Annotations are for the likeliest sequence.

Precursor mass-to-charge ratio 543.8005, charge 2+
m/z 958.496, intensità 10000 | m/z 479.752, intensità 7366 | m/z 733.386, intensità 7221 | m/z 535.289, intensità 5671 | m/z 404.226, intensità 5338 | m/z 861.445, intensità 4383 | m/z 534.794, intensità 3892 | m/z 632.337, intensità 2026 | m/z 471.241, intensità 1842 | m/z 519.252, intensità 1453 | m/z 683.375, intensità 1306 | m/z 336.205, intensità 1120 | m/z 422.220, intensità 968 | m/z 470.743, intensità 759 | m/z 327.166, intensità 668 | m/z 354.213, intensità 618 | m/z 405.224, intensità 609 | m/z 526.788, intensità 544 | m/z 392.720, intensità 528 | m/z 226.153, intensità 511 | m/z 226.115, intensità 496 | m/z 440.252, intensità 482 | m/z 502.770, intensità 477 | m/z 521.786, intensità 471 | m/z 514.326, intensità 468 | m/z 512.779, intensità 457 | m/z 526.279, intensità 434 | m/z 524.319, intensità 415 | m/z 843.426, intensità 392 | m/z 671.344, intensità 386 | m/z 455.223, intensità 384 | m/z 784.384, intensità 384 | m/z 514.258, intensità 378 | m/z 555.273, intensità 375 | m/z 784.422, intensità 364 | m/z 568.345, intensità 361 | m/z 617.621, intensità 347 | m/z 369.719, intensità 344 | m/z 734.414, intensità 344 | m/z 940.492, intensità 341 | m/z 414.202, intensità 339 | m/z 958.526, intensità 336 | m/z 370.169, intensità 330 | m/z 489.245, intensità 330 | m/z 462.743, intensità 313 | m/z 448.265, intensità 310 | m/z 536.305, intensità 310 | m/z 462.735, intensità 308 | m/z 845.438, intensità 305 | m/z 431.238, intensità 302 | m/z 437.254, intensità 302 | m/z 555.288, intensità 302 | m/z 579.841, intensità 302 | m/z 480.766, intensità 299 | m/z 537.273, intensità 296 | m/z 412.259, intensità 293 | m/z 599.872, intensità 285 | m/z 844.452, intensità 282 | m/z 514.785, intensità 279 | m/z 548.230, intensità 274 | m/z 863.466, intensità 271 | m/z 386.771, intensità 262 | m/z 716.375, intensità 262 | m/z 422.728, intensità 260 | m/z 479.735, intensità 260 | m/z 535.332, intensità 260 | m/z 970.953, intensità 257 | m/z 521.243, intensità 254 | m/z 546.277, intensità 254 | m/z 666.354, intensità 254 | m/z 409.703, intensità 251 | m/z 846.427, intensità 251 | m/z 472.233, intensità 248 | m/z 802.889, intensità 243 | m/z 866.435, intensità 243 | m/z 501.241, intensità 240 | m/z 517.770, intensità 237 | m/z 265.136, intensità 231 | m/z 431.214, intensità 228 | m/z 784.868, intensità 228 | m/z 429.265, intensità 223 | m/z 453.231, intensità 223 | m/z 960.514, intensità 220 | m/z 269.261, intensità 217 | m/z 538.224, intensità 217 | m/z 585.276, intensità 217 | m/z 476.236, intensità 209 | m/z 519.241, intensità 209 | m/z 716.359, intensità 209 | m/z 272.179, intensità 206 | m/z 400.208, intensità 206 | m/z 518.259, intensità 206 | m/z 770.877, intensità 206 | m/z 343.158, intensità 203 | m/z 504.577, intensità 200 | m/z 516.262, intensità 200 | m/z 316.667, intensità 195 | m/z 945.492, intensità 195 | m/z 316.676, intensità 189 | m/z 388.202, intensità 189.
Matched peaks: 404.226 y3 | 519.252 y4 | 632.337 y5 | 316.676 y5++ | 733.386 y6 | 861.445 y7 | 958.496 y8 | 479.752 y8++ | 226.153 b2 | 354.213 b3 | 568.345 b5 | 683.375 b6 | 784.422 b7 | 501.241 y4-H2O | 716.359 y6-NH3 | 843.426 y7-H2O | 422.220 y7-H2O++ | 940.492 y8-H2O | 470.743 y8-H2O++ | 471.241 y8-NH3++ | 336.205 b3-H2O | 437.254 b4-H2O | 534.794 precursor-H2O++ | 535.289 precursor-NH3++ | 327.166 int(PQT) | 431.214 int(TLDT) | 440.252 int(PQTL)
Candidates, best first: {"KPQTLDTQR": "confident"}
Intensity explained: 73%
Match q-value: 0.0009
Observed mass: 1085.586 Da
Order not shown by the fragments: Q8-R9

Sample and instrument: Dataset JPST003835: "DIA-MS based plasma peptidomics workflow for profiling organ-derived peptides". The sample is from Mus musculus. Conditions of this sample: material: kidney; extract: endogenous peptide extract. Prep note: protease digestion skipped. Instrument: timsTOF HT.